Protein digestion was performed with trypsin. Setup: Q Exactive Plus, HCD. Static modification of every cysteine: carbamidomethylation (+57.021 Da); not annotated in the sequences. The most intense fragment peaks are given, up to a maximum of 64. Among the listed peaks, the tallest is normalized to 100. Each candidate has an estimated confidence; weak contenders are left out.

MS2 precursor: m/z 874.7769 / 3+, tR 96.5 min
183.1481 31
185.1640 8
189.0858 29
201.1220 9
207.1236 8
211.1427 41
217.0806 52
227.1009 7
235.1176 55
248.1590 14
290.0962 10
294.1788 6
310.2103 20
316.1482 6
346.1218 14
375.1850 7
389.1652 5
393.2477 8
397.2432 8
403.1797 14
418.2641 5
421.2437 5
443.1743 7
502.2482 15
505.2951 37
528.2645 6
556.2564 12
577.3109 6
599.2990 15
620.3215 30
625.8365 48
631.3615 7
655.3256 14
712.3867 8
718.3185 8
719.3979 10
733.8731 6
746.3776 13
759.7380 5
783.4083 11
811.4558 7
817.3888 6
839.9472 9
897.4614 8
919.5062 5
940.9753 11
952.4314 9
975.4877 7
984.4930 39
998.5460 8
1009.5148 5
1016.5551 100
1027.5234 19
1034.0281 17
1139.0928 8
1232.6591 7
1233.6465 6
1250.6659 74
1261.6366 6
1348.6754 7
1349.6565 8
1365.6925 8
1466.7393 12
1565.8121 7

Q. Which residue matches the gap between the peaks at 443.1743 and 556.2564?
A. Delta = 113.0821; match: leucine or isoleucine (L/I) (residue mass 113.0841).

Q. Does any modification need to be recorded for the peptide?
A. No.

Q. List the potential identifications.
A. SEEPLVSSDIVTDPHPSIVDSGLTK
Estimated probability: 0.99

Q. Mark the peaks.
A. 183.1481 int. PL-CO; 189.0858 a2; 201.1220 y4-NH3 2+; 207.1236 int. PH-CO; 211.1427 int. PL; 217.0806 b2; 227.1009 int. EP; 235.1176 int. PH; 248.1590 y2; 290.0962 int. SSD; 310.2103 int. PLV; 316.1482 int. SDI; 346.1218 b3; 389.1652 int. VSSD; 397.2432 int. PLVS; 403.1797 int. SSDI; 418.2641 y4; 443.1743 b4; 505.2951 y5; 528.2645 a5; 556.2564 b5; 577.3109 y11 2+; 599.2990 int. PLVSSD; 620.3215 y6; 625.8365 y12 2+; 655.3256 b6; 733.8731 y14 2+; 759.7380 y22 3+; 783.4083 y15 2+; 839.9472 y16 2+; 897.4614 y17 2+; 919.5062 y9; 940.9753 y18 2+; 975.4877 y19-H2O 2+; 984.4930 y19 2+; 998.5460 y10-H2O; 1016.5551 y10; 1034.0281 y20 2+; 1139.0928 y22 2+; 1232.6591 y12-H2O; 1233.6465 y12-NH3; 1250.6659 y12; 1348.6754 y13-NH3; 1365.6925 y13; 1466.7393 y14; 1565.8121 y15